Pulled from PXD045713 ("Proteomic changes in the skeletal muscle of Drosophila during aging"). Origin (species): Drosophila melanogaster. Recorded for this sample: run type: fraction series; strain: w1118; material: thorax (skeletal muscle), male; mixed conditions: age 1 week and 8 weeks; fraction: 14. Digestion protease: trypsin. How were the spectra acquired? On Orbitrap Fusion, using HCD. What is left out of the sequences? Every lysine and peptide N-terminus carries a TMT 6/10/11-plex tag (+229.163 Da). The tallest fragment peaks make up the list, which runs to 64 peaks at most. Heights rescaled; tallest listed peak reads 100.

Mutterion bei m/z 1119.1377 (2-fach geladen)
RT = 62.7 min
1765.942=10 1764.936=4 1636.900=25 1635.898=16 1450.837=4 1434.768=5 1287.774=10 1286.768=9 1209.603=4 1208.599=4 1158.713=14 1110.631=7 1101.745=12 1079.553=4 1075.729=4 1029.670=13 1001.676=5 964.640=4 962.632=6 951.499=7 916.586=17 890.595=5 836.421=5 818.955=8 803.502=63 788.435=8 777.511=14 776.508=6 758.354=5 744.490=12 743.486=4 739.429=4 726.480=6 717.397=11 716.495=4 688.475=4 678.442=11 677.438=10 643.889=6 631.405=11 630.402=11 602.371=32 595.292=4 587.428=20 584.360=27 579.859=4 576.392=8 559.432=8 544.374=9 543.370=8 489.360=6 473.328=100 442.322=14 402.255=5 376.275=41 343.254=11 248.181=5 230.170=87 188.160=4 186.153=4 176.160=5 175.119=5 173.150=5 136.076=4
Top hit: KTDIIEQYADEPK
How sure: 99%
Close rivals: n/a
Mass error: +2.2 ppm
Explained intensity: 69%
Cleavages seen: 12 of 12
Neutral mass: 2236.261 Da
Peaks accounted for:
| m/z | ion |
|---|---|
| 136.076 | Y immonium |
| 230.170 | tag ion |
| 376.275 | y1 |
| 473.328 | y2 |
| 559.432 | a1 |
| 579.859 | b6^2 |
| 584.360 | y3-18 |
| 587.428 | b1 |
| 602.371 | y3 |
| 643.889 | b7^2 |
| 688.475 | b2 |
| 717.397 | y4 |
| 788.435 | y5 |
| 803.502 | b3 |
| 916.586 | b4 |
| 951.499 | y6 |
| 1001.676 | a5 |
| 1029.670 | b5 |
| 1079.553 | y7 |
| 1110.631 | p-17^2 |
| 1158.713 | b6 |
| 1208.599 | y8 |
| 1209.603 | y8 M+1 |
| 1286.768 | b7 |
| 1287.774 | b7 M+1 |
| 1434.768 | y10 |
| 1635.898 | b10 |
| 1636.900 | b10 M+1 |
| 1764.936 | b11 |